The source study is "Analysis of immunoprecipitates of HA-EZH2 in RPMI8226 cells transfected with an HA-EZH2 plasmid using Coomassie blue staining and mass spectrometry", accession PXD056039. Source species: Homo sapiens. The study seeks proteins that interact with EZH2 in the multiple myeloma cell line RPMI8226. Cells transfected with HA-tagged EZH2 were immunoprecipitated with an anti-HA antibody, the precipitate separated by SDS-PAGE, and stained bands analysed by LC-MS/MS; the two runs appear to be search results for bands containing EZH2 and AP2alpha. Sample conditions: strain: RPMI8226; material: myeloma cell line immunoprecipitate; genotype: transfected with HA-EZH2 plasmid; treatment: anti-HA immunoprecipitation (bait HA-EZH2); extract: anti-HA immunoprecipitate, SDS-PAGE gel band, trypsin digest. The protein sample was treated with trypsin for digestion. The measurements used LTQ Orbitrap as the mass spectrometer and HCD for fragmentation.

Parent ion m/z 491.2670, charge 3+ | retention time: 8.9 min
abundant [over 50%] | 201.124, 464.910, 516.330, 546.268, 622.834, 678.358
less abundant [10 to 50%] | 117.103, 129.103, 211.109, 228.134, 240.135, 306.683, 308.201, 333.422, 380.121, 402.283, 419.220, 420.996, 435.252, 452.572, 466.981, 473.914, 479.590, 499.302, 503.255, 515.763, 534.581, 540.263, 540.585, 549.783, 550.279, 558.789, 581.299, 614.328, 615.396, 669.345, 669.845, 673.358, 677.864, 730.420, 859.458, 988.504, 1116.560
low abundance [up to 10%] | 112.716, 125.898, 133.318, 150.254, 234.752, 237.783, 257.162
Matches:
1. VQKQEEDVNVRK	0.99
Modified residues: none | Molecular formula: C61H106N20O22 | Calculated mass: 1470.7791 Da | Precursor mass error: +0.1 ppm | Intensity explained: 46% | Bond coverage: 8 of 11 | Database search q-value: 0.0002 | Source protein: Nibrin (NBN, O60934) | Position in protein: 580-591
Annotation:
y1-H2O	129.10
b2-NH3	211.11
b2	228.13
QK internal	257.16
y5++	308.20
y3	402.28
y4-NH3	499.30
y4	516.33
y9-H2O++	549.78
y9-NH3++	550.28
y9++	558.79
y10-NH3++	614.33
y5	615.40
y10++	622.83
y11-H2O++	677.86
y11-NH3++	678.36
y6	730.42
y7	859.46
y8	988.50
y9	1116.56